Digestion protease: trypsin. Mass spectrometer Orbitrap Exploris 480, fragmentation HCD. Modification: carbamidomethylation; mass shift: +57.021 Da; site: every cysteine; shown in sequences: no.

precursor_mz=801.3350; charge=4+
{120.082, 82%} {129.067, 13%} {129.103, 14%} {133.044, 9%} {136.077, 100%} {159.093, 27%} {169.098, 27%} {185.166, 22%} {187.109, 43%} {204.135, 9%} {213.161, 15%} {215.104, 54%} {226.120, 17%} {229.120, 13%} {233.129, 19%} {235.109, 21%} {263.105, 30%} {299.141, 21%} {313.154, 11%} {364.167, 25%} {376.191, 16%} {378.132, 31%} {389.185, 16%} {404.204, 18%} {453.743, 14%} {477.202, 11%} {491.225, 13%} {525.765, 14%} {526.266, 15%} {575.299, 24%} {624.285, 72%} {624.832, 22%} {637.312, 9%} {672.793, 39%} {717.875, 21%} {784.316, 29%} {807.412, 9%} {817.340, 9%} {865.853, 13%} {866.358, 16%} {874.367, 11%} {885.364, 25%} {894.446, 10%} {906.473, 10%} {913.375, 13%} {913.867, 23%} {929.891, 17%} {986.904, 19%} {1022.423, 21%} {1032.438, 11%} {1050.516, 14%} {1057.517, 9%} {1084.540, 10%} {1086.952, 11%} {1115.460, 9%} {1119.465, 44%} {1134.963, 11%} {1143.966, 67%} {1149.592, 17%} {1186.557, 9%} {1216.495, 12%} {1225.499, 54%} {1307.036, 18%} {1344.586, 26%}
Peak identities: y2 (204.135) | y3 (364.167) | y5 (624.285) | y6 (784.316) | y7 (885.364) | y8 (1032.438) | y9 (1119.465) | y11 (1344.586) | y11(2+) (672.793) | y15(2+) (913.375) | y16(2+) (986.904) | y17(2+) (1022.423) | y18(2+) (1086.952) | y19(2+) (1115.460) | y20(2+) (1143.966) | y21(2+) (1225.499) | y22(2+) (1307.036) | b2 (215.104) | b4 (477.202) | y1-18 (129.103) | y20-18(2+) (1134.963) | y21-18(2+) (1216.495) | a2 (187.109) | int QP (226.120) | int DL (229.120) | int FS (235.109) | int DF (263.105) | int PQS (313.154) | int FDL (376.191) | int DFD (378.132) | immonium F (120.082) | immonium C(cam) (133.044) | immonium Y (136.077)
Peptide call: VDFDLYYGGEAFSVEQPQSFTCPYCGK with a potassium ion in place of a proton (+37.956 Da) (unlocalised) (prob. 90%)
Precursor neutral mass: 3201.311 Da